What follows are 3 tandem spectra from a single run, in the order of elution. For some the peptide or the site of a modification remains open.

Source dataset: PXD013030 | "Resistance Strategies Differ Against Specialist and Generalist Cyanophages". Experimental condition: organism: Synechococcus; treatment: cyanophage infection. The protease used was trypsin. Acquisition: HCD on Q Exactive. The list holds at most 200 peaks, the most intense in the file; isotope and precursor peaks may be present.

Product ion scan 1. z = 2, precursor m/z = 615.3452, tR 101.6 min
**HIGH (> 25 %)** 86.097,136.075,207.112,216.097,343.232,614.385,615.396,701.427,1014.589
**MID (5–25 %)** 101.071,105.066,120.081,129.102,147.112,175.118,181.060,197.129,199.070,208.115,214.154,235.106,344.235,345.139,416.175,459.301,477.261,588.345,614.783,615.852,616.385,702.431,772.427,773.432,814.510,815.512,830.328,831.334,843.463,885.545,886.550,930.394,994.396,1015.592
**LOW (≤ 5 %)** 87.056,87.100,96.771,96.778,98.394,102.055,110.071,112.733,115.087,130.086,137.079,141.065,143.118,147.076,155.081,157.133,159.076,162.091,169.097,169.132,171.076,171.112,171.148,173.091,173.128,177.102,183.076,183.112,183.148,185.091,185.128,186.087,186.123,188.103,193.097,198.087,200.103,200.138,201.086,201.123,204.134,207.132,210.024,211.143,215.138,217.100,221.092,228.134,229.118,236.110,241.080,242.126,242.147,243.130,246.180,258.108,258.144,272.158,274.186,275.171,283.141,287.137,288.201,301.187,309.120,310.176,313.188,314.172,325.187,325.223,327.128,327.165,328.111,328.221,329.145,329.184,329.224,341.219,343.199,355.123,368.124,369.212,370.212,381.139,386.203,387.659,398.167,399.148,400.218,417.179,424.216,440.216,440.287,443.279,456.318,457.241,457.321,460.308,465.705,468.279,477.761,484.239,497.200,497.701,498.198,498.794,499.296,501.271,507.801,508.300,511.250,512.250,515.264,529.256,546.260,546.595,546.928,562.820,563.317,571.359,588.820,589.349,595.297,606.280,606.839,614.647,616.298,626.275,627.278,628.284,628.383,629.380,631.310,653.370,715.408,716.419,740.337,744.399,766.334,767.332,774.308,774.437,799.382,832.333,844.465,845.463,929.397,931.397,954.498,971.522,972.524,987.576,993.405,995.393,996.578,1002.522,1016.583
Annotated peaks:
175.118  y1
274.186  y2
459.301  y3
588.345  y4
701.427  y5
814.510  y6
885.545  y7
443.279  y7^2+
1014.589  y8
507.801  y8^2+
216.097  b2
345.139  b3
416.175  b4
529.256  b5
996.578  y8-H2O
498.794  y8-H2O^2+
562.820  y9-H2O^2+
563.317  y9-NH3^2+
198.087  b2-H2O
199.070  b2-NH3
327.128  b3-H2O
328.111  b3-NH3
398.167  b4-H2O
399.148  b4-NH3
511.250  b5-H2O
188.103  a2
314.172  internal EAI
329.145  internal QEA
86.097  imm(L/I)
101.071  imm(Q)
102.055  imm(E)
87.100  imm(L/I) 13C
217.100  b2 13C
417.179  b4 13C
460.308  y3 13C
499.296  y8-H2O^2+ 13C
508.300  y8^2+ 13C
589.349  y4 13C
702.431  y5 13C
815.512  y6 13C
886.550  y7 13C
1015.592  y8 13C
Candidate sequences:
- SQEAILEK(+57.02)VR 75%
Observed mass: 1228.676 Da

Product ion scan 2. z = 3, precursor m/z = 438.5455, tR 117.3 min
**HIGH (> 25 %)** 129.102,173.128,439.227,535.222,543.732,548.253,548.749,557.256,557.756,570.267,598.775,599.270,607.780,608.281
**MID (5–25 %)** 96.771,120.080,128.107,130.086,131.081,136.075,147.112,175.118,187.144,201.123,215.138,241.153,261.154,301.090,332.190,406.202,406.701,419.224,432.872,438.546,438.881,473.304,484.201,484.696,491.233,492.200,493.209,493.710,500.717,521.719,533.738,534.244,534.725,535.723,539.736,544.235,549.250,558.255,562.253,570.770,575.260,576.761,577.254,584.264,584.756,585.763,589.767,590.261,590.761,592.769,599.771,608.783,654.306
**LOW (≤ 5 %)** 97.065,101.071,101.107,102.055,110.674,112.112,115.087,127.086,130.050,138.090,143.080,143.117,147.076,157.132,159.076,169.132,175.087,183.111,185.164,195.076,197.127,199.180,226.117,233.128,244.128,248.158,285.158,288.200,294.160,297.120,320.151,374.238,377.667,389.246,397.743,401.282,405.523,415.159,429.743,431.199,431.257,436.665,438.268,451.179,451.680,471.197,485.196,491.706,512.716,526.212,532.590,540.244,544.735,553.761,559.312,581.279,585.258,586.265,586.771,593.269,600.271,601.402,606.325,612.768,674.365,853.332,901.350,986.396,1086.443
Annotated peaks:
147.112  y1
261.154  y2
131.081  y2^2+
374.238  y3
431.257  y4
901.350  y8
451.179  y8^2+
500.717  y9^2+
557.256  y10^2+
607.780  y11^2+
405.523  y11^3+
201.123  b2
129.102  y1-H2O
130.086  y1-NH3
244.128  y2-NH3
491.706  y9-H2O^2+
492.200  y9-NH3^2+
548.253  y10-H2O^2+
598.775  y11-H2O^2+
599.270  y11-NH3^2+
183.111  b2-H2O
173.128  a2
432.872  p-NH3^3+
438.546  p^3+
187.144  internal TL-CO
197.127  internal TL-H2O
215.138  internal TL
101.107  imm(K)
102.055  imm(E)
438.881  p^3+ 13C
451.680  y8^2+ 13C
548.749  y10-H2O^2+ 13C
549.250  y10-H2O^2+ 13C2
557.756  y10^2+ 13C
558.255  y10^2+ 13C2
599.771  y11-NH3^2+ 13C
600.271  y11-NH3^2+ 13C2
608.281  y11^2+ 13C
608.783  y11^2+ 13C2
Candidate sequences:
- VTLVSESEGLNK with a calcium ion in place of two protons (+37.947 Da); the site is not settled 90%
Observed mass: 1312.615 Da

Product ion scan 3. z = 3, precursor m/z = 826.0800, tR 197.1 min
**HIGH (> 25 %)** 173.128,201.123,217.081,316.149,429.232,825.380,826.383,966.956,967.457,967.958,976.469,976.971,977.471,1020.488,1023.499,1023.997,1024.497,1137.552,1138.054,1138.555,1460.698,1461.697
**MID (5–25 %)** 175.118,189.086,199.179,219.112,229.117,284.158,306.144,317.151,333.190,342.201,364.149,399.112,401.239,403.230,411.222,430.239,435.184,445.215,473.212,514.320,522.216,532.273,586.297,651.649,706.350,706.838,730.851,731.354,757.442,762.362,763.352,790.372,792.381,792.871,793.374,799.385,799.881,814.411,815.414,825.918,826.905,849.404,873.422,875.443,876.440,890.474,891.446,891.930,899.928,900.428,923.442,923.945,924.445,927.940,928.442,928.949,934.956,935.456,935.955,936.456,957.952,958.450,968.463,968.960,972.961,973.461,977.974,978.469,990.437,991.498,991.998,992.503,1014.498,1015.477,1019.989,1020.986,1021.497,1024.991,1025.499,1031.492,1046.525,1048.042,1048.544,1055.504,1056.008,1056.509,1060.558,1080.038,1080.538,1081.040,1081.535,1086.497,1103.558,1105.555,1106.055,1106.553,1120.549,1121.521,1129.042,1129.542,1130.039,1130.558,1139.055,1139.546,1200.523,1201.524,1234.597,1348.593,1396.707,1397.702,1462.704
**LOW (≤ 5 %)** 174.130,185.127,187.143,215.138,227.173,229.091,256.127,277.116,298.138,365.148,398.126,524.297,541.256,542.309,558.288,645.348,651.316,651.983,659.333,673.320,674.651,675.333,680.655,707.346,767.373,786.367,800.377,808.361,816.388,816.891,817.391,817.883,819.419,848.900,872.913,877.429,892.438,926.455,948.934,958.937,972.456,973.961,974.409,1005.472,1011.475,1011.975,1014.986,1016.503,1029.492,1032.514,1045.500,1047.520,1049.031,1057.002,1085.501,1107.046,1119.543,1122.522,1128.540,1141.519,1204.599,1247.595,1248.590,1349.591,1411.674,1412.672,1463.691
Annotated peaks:
175.118  y1
403.230  y3
532.273  y4
645.348  y5
792.381  y6
1121.521  y10
1234.597  y11
1460.698  y13
730.851  y13^2+
799.385  y14^2+
872.913  y15^2+
923.442  y16^2+
966.956  y17^2+
1023.499  y18^2+
1080.038  y19^2+
1137.552  y20^2+
201.123  b2
316.149  b3
429.232  b4
542.309  b5
673.320  y12-H2O^2+
1396.707  y13-CH4SO
790.372  y14-H2O^2+
891.446  y16-CH4SO^2+
934.956  y17-CH4SO^2+
957.952  y17-H2O^2+
958.450  y17-NH3^2+
991.498  y18-CH4SO^2+
1014.498  y18-H2O^2+
1014.986  y18-NH3^2+
1048.042  y19-CH4SO^2+
1105.555  y20-CH4SO^2+
1128.540  y20-H2O^2+
1129.042  y20-NH3^2+
298.138  b3-H2O
411.222  b4-H2O
173.128  a2
401.239  a4
514.320  a5
189.086  internal ST
199.179  internal LI-CO
227.173  internal LI
229.117  internal LD
342.201  internal LDL
473.212  internal STFH
541.256  internal PELGSG
174.130  a2 13C
317.151  b3 13C
430.239  b4 13C
731.354  y13^2+ 13C
799.881  y14^2+ 13C
800.377  y14^2+ 13C2
873.422  y15^2+ 13C
923.945  y16^2+ 13C
924.445  y16^2+ 13C2
935.456  y17-CH4SO^2+ 13C
935.955  y17-CH4SO^2+ 13C2
936.456  y17-CH4SO^2+ 13C3
967.457  y17^2+ 13C
967.958  y17^2+ 13C2
968.463  y17^2+ 13C3
991.998  y18-CH4SO^2+ 13C
992.503  y18-CH4SO^2+ 13C2
1023.997  y18^2+ 13C
1024.497  y18^2+ 13C2
1024.991  y18^2+ 13C3
1048.544  y19-CH4SO^2+ 13C
1080.538  y19^2+ 13C
1081.040  y19^2+ 13C2
1081.535  y19^2+ 13C3
1106.055  y20-CH4SO^2+ 13C
1106.553  y20-CH4SO^2+ 13C2
1107.046  y20-CH4SO^2+ 13C3
1122.522  y10 13C
1129.542  y20-NH3^2+ 13C
1130.039  y20-NH3^2+ 13C2
1138.054  y20^2+ 13C
1138.555  y20^2+ 13C2
1139.055  y20^2+ 13C3
1397.702  y13-CH4SO 13C
1461.697  y13 13C
1462.704  y13 13C2
Candidate sequences:
- SLDLISTFHPELGSGQM(+15.99)LEVER at M+2 99%
Intensity explained: 56% | Observed mass: 2475.218 Da (M+2 peak) | Order not fixed by the main ion series: S1-L2, P10-E11, G13-Q16, V20-E21